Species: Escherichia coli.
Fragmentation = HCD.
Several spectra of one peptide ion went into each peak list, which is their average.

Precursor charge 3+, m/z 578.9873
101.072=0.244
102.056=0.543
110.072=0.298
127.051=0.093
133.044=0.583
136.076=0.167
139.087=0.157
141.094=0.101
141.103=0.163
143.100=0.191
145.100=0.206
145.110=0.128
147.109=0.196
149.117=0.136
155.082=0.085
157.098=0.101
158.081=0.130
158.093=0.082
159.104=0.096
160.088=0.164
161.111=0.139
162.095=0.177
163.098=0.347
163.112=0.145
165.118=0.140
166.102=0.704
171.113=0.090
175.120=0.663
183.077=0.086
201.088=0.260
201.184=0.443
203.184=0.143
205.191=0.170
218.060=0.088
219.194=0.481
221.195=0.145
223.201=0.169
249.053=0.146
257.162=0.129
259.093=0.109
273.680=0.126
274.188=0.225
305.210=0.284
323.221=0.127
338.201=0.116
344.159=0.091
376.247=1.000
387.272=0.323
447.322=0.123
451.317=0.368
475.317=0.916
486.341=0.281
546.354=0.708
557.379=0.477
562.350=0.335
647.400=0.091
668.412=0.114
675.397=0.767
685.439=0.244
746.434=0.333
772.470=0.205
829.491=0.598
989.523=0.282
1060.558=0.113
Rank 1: [iTRAQ8plex]-AVAEAC[Carbamidomethyl]GSQAVIVR (confident)
Modifications: an iTRAQ 8-plex tag on the N-terminus and carbamidomethylation on C6; Monoisotopic mass: 1733.9401 Da; Explained intensity: 59%; Cleavages seen: 13 of 13; Protein: Phosphoenolpyruvate-protein phosphotransferase (ptsI, P08839); Location: 319-332; Protein's organism: Escherichia coli; Stretches of unproven order: none
Peak assignments: 175.120: y1, 274.188: y2, 387.272: y3, 486.341: y4, 557.379: y5, 685.439: y6, 772.470: y7, 829.491: y8, 989.523: y9, 1060.558: y10, 376.247: b1, 475.317: b2, 546.354: b3, 675.397: b4, 746.434: b5, 158.093: y1-NH3, 257.162: y2-NH3, 668.412: y6-NH3, 447.322: a2, 647.400: a4, 171.113: int VA, 183.077: int AE-H2O, 201.088: int AE, 218.060: int C[Carbamidomethyl]G, 344.159: int GSQA, 101.072: immonium Q, 102.056: immonium E, 133.044: immonium C(cam), 305.210: cleaved tag